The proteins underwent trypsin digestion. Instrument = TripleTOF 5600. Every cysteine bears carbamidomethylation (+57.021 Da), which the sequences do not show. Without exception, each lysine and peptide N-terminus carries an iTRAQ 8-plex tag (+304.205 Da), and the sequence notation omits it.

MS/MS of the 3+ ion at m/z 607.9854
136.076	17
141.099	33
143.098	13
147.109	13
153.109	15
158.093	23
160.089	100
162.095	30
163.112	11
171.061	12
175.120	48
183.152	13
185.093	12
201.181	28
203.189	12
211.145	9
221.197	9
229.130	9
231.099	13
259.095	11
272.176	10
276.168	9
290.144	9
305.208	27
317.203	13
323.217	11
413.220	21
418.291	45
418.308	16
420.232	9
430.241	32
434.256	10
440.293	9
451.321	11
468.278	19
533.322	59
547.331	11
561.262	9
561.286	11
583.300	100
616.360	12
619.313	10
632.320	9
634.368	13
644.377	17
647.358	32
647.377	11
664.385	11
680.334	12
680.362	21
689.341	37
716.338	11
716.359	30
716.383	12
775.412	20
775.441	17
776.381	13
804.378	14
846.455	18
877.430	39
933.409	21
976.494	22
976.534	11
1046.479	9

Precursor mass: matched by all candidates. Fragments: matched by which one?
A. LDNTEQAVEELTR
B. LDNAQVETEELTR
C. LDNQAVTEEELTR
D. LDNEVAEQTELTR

Best fit: C

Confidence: 99%
Peak identities:
* 175.120 = y1+
* 276.168 = y2+
* 776.381 = y6+
* 877.430 = y7+
* 976.494 = y8+
* 418.291 = b1+
* 533.322 = b2+
* 647.358 = b3+
* 775.412 = b4+
* 846.455 = b5+
* 158.093 = y1-NH3+